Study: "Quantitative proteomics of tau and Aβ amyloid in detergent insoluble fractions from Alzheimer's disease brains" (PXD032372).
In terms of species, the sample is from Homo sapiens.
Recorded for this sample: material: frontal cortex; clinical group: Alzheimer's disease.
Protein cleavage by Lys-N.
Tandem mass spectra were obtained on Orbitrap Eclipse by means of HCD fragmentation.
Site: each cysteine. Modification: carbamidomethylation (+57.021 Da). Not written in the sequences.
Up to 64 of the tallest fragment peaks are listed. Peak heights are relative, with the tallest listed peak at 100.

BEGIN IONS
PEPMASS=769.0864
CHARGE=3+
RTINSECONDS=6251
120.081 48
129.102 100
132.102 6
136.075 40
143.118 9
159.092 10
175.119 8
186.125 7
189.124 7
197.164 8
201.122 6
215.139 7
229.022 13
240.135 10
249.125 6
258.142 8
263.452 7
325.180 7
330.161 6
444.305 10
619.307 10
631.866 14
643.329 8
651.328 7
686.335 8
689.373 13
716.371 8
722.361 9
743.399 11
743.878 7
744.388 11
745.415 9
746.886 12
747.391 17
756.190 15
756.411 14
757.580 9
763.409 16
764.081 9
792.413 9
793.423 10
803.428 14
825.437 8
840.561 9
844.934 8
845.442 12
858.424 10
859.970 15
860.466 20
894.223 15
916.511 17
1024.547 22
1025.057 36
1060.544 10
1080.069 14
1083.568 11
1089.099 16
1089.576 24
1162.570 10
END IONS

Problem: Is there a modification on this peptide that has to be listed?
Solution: Yes, the following: deamidation on N17.

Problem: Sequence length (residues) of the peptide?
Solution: Length: 20 residues.

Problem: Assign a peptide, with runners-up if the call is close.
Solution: KETDLLLDDSLVSIFGN[+0.9840]RRL (fairly high)

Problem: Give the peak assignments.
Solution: 120.081: immonium F, 132.102: y1, 240.135: b2-H2O, 258.142: b2, 330.161: internal-TDL, 444.305: y3, 631.866: y11 2+, 689.373: y12 2+, 746.886: y13 2+, 747.391: y13 2+ isotope, 763.409: y6, 803.428: y14 2+, 845.442: b15 2+, 859.970: y15 2+, 860.466: y15 2+ isotope, 916.511: y16 2+, 1024.547: y18 2+, 1025.057: y18 2+ isotope, 1080.069: y19-H2O 2+

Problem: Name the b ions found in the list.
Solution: b2 and b15.